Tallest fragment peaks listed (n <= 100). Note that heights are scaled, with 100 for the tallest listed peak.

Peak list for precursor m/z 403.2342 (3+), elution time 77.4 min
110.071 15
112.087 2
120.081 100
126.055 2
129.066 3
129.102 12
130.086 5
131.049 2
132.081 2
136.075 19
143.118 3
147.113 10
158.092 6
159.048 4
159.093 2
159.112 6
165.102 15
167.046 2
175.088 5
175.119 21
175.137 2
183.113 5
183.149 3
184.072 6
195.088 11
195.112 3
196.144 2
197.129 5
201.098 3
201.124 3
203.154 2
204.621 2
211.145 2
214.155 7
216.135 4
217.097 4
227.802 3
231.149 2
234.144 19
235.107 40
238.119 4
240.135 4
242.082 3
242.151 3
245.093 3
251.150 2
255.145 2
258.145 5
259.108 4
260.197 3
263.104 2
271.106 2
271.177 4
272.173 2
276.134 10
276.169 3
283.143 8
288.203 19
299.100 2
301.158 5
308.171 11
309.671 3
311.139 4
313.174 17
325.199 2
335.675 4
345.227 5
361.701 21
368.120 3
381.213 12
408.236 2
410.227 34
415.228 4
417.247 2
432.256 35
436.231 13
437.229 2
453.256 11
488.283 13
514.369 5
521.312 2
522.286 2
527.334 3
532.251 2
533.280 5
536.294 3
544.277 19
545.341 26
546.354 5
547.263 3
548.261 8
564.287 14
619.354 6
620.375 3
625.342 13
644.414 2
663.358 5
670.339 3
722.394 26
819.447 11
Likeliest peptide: GHLQQVLSGLR - high, 99%
Mods: none
Chemical formula: C52H90N18O15
Calculated monoisotopic mass: 1206.6833 Da
Error: -2.1 ppm
Bonds covered: 9 of 10
Source protein: Tubulin-specific chaperone D (Tbcd, Q8BYA0)
Precursor neutral mass: 1206.681 Da
Peak assignments: {"y1": 175.119, "y2": 288.203, "y3": 345.227, "y4": 432.256, "y5": 545.341, "y6": 644.414, "b2": 195.088, "b3": 308.171, "b4": 436.231, "b5": 564.287, "b6": 663.358, "y1-NH3": 158.092, "y2-NH3": 271.177, "y4-NH3": 415.228, "y5-H2O": 527.334, "b5-NH3": 547.263, "a4": 408.236, "a5": 536.294, "internal LSG-H2O": 240.135, "internal LSG": 258.145, "imm H": 110.071, "imm R-NH3": 112.087}
Further peaks fit a co-eluting peptide: FQIPPHAELR (3+, m/z 403.22): b2 276.134, y3 417.247, y4 488.283, y5 625.342, y6 722.394, y7 819.447

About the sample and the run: Organism: Mus musculus. The proteins had been digested by trypsin. Acquisition: HCD on Orbitrap Exploris 480.